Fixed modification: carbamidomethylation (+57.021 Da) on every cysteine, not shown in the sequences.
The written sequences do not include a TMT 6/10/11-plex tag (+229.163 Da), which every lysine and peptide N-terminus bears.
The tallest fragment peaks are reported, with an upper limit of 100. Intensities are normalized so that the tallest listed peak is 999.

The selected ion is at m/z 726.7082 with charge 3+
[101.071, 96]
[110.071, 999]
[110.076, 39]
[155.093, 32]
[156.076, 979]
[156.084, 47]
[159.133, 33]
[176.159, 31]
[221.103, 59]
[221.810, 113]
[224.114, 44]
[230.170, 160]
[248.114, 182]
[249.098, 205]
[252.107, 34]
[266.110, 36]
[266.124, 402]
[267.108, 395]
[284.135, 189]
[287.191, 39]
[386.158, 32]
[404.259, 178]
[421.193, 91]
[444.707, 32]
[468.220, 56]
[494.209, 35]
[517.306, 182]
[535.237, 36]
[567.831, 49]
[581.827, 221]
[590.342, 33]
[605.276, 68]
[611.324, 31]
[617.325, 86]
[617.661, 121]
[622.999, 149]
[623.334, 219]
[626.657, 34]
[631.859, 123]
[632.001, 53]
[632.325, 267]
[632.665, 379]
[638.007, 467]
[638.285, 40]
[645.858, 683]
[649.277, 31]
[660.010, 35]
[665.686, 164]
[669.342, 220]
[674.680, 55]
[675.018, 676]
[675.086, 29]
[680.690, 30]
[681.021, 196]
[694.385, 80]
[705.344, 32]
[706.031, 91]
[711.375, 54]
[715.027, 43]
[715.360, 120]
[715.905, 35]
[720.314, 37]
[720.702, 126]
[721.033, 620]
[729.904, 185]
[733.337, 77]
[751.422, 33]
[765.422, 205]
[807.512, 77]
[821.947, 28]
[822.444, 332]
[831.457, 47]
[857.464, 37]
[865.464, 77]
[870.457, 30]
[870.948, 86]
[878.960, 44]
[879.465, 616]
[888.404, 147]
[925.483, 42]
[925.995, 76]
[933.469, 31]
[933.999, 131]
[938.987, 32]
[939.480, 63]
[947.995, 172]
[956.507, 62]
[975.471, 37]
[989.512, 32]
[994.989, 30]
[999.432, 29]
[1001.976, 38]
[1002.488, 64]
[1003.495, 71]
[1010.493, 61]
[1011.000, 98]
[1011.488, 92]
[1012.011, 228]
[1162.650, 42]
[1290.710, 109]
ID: GYKPEEQPAANNHQH
Est. probability: 0.99
Calculated monoisotopic mass: 2177.1020 Da
Backbone bonds with an ion: 12 of 14
Species: Oceanidesulfovibrio marinus
Measured neutral mass: 2177.103 Da
Peak annotations: imm Q 101.07 | imm H 110.07 | y1 156.08 | int NH-CO 224.11 | intact tag 230.17 | int NH 252.11 | y2-H2O 266.12 | y2-NH3 267.11 | y2 284.14 | b1 287.19 | b3²⁺ 404.26 | y3 421.19 | y8²⁺ 444.71 | int PAANN 468.22 | int NNHQ 494.21 | b5²⁺ 517.31 | y4 535.24 | b6²⁺ 581.83 | int PAANNH 605.28 | b7²⁺ 645.86 | y5 649.28 | b8²⁺ 694.39 | y6 720.31 | parent-H2O³⁺ 720.70 | parent-NH3³⁺ 721.03 | b9²⁺ 729.90 | b10²⁺ 765.42 | b3 807.51 | b11²⁺ 822.44 | b12-H2O²⁺ 870.46 | b12-NH3²⁺ 870.95 | b12²⁺ 879.47 | y8 888.40 | b13-H2O²⁺ 938.99 | b13-NH3²⁺ 939.48 | b13²⁺ 948.00 | y9-NH3 999.43 | b6 1162.65 | b7 1290.71

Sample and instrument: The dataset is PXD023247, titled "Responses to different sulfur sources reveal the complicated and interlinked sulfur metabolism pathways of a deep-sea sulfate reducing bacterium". Sample species: Oceanidesulfovibrio marinus. Recorded for this sample: run type: fraction series; strain: CS1; material: cells. Enzyme: trypsin. Setup: Q Exactive Plus, HCD.